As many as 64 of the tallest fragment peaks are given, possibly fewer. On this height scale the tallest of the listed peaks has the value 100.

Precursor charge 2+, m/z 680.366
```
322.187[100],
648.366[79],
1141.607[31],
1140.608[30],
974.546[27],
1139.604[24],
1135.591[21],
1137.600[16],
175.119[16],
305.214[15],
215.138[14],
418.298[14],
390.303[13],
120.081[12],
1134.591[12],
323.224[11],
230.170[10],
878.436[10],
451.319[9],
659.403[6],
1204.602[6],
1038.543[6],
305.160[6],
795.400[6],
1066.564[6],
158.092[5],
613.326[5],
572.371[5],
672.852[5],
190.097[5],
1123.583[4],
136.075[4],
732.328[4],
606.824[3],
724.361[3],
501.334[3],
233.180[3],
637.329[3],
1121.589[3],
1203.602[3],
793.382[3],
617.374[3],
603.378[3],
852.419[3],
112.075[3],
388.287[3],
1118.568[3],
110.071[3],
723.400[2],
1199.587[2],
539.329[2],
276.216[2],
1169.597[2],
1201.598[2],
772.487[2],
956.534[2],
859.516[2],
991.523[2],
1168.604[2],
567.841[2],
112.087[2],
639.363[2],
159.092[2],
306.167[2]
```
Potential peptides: {"[TMTpro]-LM[Oxidation]ASLSDFR": 0.99}
Modifications: a TMTpro tag on the N-terminus and oxidation on M2; Molecular formula: C53[13C]7H99N13[15N]2O18S; Intensity explained: 55%
Labelled peaks:
| m/z | ion |
|---|---|
| 322.187 | y2 |
| 648.366 | prec-CH4SO^2+ |
| 974.546 | b7-CH4SO |
| 175.119 | y1 |
| 305.214 | tag ion |
| 418.298 | b1 |
| 390.303 | a1 |
| 120.081 | immonium F |
| 878.436 | y8-CH4SO |
| 659.403 | b4-CH4SO |
| 1038.543 | b7 |
| 305.160 | y2-NH3 |
| 795.400 | y7 |
| 158.092 | y1-NH3 |
| 572.371 | b3-CH4SO |
| 724.361 | y6 |
| 501.334 | b2-CH4SO |
| 637.329 | y5 |
| 723.400 | b4 |
| 772.487 | b5-CH4SO |
| 859.516 | b6-CH4SO |
| 112.087 | immonium R-NH3 |

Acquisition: The sample is from Homo sapiens. Digestion enzyme: trypsin. The instrument was Orbitrap Exploris 480, and the fragmentation method was HCD.